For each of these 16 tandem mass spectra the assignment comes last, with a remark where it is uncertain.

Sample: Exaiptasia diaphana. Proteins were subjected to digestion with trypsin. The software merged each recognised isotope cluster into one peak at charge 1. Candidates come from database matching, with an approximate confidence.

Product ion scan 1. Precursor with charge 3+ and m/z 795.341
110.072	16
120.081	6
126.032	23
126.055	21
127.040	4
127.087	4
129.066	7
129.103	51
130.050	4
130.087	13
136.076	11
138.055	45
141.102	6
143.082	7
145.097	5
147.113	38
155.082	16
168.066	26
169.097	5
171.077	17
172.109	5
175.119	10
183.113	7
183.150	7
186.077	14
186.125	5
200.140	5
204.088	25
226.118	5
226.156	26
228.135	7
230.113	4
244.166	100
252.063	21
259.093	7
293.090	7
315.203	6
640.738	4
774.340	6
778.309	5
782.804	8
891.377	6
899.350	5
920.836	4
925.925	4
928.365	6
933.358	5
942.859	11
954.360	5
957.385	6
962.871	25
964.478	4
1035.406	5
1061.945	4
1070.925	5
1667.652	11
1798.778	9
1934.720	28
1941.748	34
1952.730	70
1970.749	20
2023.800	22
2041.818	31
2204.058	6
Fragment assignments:
129.103	y1-18
130.087	y1-17
147.113	y1
200.140	a2
226.156	y2-18
228.135	b2
244.166	y2
315.203	y3
891.377	y16-17^2
1798.778	y16
1952.730	b17-18
1970.749	b17
Call: INNEDLNNNNQENMTSSVAPK and a calcium ion in place of two protons (+37.947 Da), position not fixed by the fragments (possible)

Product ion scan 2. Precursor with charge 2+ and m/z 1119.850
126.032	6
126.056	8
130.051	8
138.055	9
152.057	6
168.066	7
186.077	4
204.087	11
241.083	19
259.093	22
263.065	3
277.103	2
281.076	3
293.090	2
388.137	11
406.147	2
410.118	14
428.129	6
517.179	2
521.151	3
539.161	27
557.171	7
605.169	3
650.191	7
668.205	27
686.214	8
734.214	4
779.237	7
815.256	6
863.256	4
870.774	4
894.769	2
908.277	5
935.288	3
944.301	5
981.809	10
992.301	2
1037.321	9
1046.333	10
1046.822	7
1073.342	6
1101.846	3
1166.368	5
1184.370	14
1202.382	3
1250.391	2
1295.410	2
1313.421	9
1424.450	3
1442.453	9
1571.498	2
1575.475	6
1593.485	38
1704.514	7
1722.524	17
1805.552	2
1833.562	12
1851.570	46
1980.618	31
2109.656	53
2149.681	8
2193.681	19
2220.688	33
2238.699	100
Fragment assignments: none made
Call: none found

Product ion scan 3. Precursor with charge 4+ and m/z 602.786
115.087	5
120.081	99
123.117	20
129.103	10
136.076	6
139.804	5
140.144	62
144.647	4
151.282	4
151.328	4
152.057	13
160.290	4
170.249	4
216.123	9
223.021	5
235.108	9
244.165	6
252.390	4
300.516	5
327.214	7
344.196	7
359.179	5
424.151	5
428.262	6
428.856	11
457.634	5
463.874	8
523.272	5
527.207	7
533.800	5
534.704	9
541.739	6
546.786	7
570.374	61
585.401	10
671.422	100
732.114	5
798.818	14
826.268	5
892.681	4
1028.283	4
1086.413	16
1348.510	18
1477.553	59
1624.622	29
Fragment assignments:
120.081	immonium F
129.103	y1-18
244.165	y2
327.214	int(GLR)
428.262	int(TGLR)
534.704	b10-18^2
570.374	y5
671.422	y6
1086.413	b10
1348.510	b12
1477.553	b13
1624.622	b14
Call: FDKDNGGSLNFDEFLTGLRPK + a calcium ion in place of two protons (+37.947 Da) (site open) (possible)

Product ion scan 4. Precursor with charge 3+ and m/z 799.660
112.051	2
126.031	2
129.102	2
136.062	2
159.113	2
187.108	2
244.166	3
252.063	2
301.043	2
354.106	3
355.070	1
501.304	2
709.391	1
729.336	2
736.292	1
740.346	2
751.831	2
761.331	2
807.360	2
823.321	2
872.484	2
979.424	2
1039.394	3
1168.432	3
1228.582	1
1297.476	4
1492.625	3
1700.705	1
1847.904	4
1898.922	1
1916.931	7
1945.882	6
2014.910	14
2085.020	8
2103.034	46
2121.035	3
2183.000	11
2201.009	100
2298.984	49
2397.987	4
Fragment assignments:
129.102	y1-18
159.113	a2
187.108	b2
244.166	y2
354.106	b3
501.304	y4
709.391	b7-98
807.360	b7
872.484	y8
1228.582	y12-98
1492.625	y14-98
1945.882	y18-98
Call: SVS[+79.9663]PVKEPS[+79.9663]GDS[+79.9663]DAGKDEKPK (probable); alternatively S[+79.9663]VSPVKEPS[+79.9663]GDS[+79.9663]DAGKDEKPK (unlikely)
These differ only in where the modification sits.

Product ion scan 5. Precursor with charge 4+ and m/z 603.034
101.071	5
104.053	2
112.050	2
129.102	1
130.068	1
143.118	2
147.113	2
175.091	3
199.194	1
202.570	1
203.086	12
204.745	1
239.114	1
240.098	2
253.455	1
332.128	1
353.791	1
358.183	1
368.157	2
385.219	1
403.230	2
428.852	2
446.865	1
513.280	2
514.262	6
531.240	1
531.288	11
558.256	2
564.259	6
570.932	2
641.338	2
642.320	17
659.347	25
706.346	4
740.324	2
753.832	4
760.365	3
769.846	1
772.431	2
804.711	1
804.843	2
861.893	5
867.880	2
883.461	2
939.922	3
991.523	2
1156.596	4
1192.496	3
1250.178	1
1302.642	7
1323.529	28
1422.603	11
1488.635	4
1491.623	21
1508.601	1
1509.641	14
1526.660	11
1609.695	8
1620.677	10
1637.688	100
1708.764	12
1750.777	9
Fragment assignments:
101.071	immonium Q
104.053	immonium M
129.102	y1-18
147.113	y1
175.091	a2
203.086	b2
332.128	b3
385.219	y3-18
403.230	y3
513.280	y4-18
514.262	y4-17
531.288	y4
642.320	y5-17
659.347	y5
769.846	y13^2
772.431	y6
883.461	y7-17
1323.529	b12
1422.603	b13
1491.623	b14-18
1509.641	b14
1609.695	a15
1620.677	b15-17
1637.688	b15
1750.777	b16
Call: MAELQGQLGNQDVSQIQQQQK plus a calcium ion in place of two protons (+37.947 Da), site not determined (probable)

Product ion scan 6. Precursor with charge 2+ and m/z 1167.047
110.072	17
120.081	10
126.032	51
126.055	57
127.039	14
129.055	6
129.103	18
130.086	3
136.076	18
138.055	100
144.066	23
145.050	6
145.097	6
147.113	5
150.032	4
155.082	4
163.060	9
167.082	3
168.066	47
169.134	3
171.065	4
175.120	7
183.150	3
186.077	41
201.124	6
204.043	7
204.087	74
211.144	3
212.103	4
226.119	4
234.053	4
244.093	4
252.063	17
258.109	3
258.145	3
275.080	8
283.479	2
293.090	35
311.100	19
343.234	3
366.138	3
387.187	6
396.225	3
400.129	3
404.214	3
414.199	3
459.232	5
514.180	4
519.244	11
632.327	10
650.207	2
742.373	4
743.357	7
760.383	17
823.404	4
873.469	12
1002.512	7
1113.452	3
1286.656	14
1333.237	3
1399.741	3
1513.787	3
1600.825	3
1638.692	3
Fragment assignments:
129.103	y1-18
130.086	y1-17
147.113	y1
201.124	a2
258.145	y2-18
387.187	y3-17
404.214	y3
519.244	y4
632.327	y5
742.373	y6-18
743.357	y6-17
760.383	y6
873.469	y7
1002.512	y8
1286.656	y11
1399.741	y12
1513.787	y13
1600.825	y14
Call: DLDNM[+15.9949]QSNLGNIEIQLDQEK (probable)

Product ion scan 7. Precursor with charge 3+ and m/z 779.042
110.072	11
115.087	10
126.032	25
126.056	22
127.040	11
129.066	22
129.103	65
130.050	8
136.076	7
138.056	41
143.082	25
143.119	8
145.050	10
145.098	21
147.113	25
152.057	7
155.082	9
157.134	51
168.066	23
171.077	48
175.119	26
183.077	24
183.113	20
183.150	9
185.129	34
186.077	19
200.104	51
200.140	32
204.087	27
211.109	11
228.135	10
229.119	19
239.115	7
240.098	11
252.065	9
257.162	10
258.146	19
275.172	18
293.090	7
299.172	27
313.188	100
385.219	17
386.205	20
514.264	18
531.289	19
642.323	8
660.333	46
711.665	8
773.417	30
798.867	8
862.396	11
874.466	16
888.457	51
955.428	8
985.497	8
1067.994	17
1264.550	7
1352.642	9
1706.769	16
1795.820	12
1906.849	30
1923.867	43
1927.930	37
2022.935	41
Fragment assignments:
129.103	y1-18
147.113	y1
157.134	a2
185.129	b2
257.162	y2-18
258.146	y2-17
275.172	y2
299.172	int(AQV)
313.188	b3
385.219	y3-18
386.205	y3-17
514.264	y4-17
531.289	y4
642.323	y5-18
660.333	y5
773.417	y6
862.396	y14^2
874.466	y7
985.497	y8-17
1352.642	y11
1706.769	y14-17
1906.849	y16-17
1923.867	y16
2022.935	y17
Call: IAQVEAQNEEAQQTIEQQQK, carrying a sodium ion in place of a proton (+21.982 Da) at an undetermined site (probable)

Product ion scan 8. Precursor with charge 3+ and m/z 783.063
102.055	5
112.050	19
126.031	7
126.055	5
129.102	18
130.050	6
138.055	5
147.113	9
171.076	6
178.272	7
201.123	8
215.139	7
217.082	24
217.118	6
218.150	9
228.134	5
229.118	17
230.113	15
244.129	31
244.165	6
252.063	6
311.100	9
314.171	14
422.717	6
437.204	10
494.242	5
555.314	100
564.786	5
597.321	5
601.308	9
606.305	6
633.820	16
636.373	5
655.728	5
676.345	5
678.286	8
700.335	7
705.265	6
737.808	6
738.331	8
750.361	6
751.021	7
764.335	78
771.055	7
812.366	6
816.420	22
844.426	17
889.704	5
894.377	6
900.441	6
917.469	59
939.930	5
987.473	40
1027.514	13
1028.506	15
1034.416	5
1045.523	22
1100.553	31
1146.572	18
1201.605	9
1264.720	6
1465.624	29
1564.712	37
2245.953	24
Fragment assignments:
102.055	immonium E
129.102	y1-18
147.113	y1
201.123	y2-17
217.082	b2
218.150	y2
494.242	b9^2
564.786	y10-18^2
601.308	b11^2
816.420	y7
900.441	y8-17
917.469	y8
987.473	b9
1027.514	y9-18
1028.506	y9-17
1045.523	y9
1100.553	b10
1146.572	y10
1201.605	b11
Call: SEAVDRVTELTTQTNN[+0.9840]LQQAK (unlikely); alternatively SEAVDRVTELTTQTNNLQQ[+0.9840]AK (unlikely); alternatively SEAVDRVTELTTQTNNLQ[+0.9840]QAK (unlikely); alternatively SEAVDRVTELTTQTN[+0.9840]NLQQAK (unlikely)
These differ only in where the modification sits.

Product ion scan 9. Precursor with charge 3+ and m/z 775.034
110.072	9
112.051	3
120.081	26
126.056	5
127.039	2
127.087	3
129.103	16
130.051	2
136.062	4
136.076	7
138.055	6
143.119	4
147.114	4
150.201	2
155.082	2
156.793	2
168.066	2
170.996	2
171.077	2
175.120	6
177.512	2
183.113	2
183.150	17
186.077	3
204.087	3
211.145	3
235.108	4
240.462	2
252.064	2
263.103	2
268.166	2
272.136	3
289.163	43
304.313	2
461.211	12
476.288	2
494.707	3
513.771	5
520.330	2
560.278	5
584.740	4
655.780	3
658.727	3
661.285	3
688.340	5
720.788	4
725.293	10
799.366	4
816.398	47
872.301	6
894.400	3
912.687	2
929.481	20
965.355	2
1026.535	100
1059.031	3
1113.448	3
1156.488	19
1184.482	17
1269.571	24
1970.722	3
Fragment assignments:
120.081	immonium F
175.120	y1
183.150	int(LP-28)
211.145	int(LP)
235.108	a2
263.103	b2
268.166	int(PLG)
272.136	y2-17
289.163	y2
461.211	y4
513.771	y10^2
560.278	y5
688.340	y6
799.366	y8-17
816.398	y8
872.301	b7
929.481	y9
1026.535	y10
1113.448	b9
1156.488	a10
1184.482	b10
Call: FDTDNQEIQALPLGAQVGDNR with a sodium ion in place of a proton (+21.982 Da); the site is not settled (probable)

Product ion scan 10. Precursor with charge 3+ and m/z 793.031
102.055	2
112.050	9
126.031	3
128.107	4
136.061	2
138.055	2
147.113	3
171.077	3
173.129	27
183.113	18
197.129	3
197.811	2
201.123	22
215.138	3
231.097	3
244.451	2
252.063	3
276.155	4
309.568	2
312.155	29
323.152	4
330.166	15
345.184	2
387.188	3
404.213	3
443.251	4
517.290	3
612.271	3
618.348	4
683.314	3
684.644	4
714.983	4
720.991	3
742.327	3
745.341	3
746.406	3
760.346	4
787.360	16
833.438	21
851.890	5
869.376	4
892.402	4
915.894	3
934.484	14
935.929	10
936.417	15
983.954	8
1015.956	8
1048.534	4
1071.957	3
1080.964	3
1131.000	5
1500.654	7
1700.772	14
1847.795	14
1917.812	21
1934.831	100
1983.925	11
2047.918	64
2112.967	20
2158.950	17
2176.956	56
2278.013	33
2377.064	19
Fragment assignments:
102.055	immonium E
147.113	y1
173.129	a2
183.113	b2-18
197.129	int(TL-18)
201.123	b2
215.138	int(TL)
231.097	int(TE)
276.155	y2
312.155	b3-18
330.166	b3
387.188	y3-17
404.213	y3
443.251	b4
618.348	y5
683.314	y18^3
746.406	y6
787.360	precursor-17^3
833.438	y7
915.894	y16-17^2
934.484	y8
1015.956	y18-17^2
1048.534	y9
1131.000	y20-17^2
1500.654	y13
1700.772	y15
1847.795	y16
1917.812	y17-17
1934.831	y17
1983.925	y18-64
2047.918	y18
2112.967	y19-64
2158.950	y19-18
2176.956	y19
2278.013	y20
Call: VTELSM[+15.9949]SLNDSNNTSQTLQEK with a sodium ion in place of a proton (+21.982 Da); the site is not settled (probable)

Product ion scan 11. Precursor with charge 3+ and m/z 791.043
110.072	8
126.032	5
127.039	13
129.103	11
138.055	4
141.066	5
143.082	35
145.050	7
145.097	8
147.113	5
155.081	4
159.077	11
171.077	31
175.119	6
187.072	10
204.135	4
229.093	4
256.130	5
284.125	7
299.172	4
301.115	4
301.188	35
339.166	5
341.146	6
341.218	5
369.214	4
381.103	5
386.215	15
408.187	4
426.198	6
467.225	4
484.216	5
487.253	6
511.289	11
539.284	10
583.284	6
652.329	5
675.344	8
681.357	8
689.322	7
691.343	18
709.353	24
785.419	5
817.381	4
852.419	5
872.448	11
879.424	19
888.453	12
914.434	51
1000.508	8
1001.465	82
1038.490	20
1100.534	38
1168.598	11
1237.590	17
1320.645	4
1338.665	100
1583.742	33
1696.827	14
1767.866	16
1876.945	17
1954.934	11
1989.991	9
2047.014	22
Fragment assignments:
110.072	immonium H
159.077	a2
175.119	y1
187.072	b2
229.093	int(NN)
301.115	b3
341.146	int(EPN)
386.215	y3
689.322	y6
817.381	y7
914.434	y8
1001.465	y9
1100.534	y10
1237.590	y11
1583.742	y15
1696.827	y16
1767.866	y17
Call: GENNGEAIGSTTHVSPQSSEPNR via the M+3 peak (likely); alternatively GENN[+0.9840]GEAIGSTTHVSPQSSEPNR via the M+2 peak (unlikely)
The extra dalton could be deamidation or an isotope peak.

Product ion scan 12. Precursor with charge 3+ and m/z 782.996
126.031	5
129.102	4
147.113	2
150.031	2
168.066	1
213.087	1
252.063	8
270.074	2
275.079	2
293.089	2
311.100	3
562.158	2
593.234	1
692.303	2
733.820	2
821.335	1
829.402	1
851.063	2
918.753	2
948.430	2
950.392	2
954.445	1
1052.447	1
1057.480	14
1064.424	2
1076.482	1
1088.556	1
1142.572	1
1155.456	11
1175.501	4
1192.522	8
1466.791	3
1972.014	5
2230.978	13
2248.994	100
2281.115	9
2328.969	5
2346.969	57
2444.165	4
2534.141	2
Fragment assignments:
129.102	y1-18
147.113	y1
213.087	b2
593.234	b5
692.303	b6
821.335	b7
950.392	b8
954.445	y17-98^2
1057.480	y10-98
1064.424	b9
1076.482	y19-98^2
1155.456	y10
1175.501	b10-17
1192.522	b10
2346.969	precursor
Call: PDENHVEENKPAEESQS[+79.9663]AEK (possible); alternatively PDENHVEENKPAEES[+79.9663]QSAEK (possible)
These differ only in where the modification sits.

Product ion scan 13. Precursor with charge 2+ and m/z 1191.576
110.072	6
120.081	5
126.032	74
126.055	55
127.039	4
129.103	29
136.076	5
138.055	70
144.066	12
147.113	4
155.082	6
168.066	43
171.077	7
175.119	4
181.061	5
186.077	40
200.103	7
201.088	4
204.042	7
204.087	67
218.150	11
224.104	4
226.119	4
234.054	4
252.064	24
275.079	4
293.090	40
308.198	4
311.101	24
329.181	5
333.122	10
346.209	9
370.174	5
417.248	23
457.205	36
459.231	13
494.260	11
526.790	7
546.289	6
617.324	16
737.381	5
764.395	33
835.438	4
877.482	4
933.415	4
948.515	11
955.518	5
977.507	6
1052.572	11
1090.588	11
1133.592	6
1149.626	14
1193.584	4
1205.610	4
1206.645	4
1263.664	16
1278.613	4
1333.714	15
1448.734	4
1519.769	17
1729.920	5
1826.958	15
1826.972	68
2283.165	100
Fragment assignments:
120.081	immonium F
129.103	y1-18
147.113	y1
218.150	y2
308.198	int(PPI)
329.181	y3-17
346.209	y3
370.174	b4-98
417.248	y4
457.205	b5-98
494.260	int(PPIAD)
546.289	y5
617.324	y6
764.395	y7
835.438	b9-98
877.482	y8
933.415	b9
948.515	y9
977.507	y20-17^2
1090.588	y11
1193.584	b12-98
1205.610	y12
1333.714	y13
1448.734	y14
1519.769	y15
1729.920	y17
1826.958	y18
Call: S[+79.9663]DKGSPPIADKDAAALFAEAQAK via the M+1 peak (probable); alternatively SDKGS[+79.9663]PPIADKDAAALFAEAQAK via the M+1 peak (unlikely)
These differ only in where the modification sits.

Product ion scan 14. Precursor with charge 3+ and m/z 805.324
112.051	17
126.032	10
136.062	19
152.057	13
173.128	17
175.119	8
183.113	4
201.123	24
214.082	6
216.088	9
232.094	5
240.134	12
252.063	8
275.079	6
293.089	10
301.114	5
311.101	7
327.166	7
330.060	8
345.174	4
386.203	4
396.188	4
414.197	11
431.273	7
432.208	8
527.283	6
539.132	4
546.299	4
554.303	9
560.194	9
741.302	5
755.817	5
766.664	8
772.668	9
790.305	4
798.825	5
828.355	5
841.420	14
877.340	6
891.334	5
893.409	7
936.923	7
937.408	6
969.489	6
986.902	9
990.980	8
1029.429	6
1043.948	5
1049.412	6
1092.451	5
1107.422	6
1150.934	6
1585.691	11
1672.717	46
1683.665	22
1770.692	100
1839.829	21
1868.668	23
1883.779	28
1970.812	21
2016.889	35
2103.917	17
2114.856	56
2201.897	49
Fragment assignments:
173.128	a2
175.119	y1
183.113	b2-18
201.123	b2
214.082	int(SGS-18)
232.094	int(SGS)
240.134	b3-18
327.166	b4-18
345.174	b4
414.197	b5-18
431.273	y3
432.208	b5
527.283	b6-18
546.299	y4
741.302	y12-98^2
790.305	y12^2
798.825	y13-98^2
891.334	y14^2
1029.429	y18-98^2
1683.665	y14-98
1770.692	y15-98
1868.668	y15
1883.779	y16-98
1970.812	y17-98
2114.856	y19-98
2201.897	y20-98
Call: LSGSSLSSDDNLS[+79.9663]QNS[+79.9663]DDKQR via the M+1 peak (confident)

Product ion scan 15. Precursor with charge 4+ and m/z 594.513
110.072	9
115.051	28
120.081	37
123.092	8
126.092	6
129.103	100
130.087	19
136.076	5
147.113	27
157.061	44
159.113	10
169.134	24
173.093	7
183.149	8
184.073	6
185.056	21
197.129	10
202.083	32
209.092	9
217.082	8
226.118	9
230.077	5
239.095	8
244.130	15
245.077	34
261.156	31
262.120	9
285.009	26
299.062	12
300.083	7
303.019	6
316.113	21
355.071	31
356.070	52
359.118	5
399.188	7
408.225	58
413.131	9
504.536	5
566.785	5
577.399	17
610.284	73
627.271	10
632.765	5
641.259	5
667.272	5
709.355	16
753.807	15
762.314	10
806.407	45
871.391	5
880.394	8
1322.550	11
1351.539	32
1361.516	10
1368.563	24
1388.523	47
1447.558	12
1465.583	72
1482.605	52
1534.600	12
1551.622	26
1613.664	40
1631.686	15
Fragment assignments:
120.081	immonium F
129.103	y1-18
130.087	y1-17
147.113	y1
169.134	int(PV-28)
184.073	b2-18
185.056	b2-17
197.129	int(PV)
202.083	b2
217.082	int(DE-28)
230.077	int(ND)
244.130	y2-17
245.077	int(DE)
261.156	y2
262.120	int(FN)
300.083	b3-17
316.113	int(DEA)
359.118	int(NDE)
399.188	int(PVSD)
408.225	y3
610.284	y5
709.355	y6
806.407	y7
871.391	y15-18^2
880.394	y15^2
1351.539	b12-17
1368.563	b12
1465.583	b13-17
1482.605	b13
1551.622	b14-18
1631.686	y14
Call: SNDEAVKELTENNSPVSDFNK with a calcium ion in place of two protons (+37.947 Da) (unlocalised) (probable)

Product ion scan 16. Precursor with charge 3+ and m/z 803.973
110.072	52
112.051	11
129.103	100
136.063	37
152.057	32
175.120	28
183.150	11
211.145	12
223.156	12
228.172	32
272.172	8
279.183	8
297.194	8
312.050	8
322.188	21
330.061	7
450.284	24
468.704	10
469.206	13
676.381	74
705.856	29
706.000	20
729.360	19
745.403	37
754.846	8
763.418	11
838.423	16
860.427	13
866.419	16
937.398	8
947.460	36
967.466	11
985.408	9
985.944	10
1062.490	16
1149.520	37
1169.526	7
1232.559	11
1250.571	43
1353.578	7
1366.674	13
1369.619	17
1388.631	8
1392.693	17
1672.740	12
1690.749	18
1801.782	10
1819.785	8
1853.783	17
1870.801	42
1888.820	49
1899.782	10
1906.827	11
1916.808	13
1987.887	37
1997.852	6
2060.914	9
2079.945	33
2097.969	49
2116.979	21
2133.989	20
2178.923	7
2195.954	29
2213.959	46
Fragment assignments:
110.072	immonium H
175.120	y1
211.145	b2-17
228.172	b2
297.194	b3-98
322.188	y2
450.284	y3
676.381	y5
745.403	y6-98
860.427	y7-98
947.460	y8-98
1062.490	y9-98
1149.520	y10-98
1250.571	y11-98
Call: KVS[+79.9663]EAS[+79.9663]YHTSDSDS[+79.9663]PEKFR (possible); alternatively KVS[+79.9663]EASY[+79.9663]HTSDSDS[+79.9663]PEKFR (unlikely); alternatively KVSEAS[+79.9663]Y[+79.9663]HTSDSDS[+79.9663]PEKFR (unlikely)
These differ only in where the modification sits.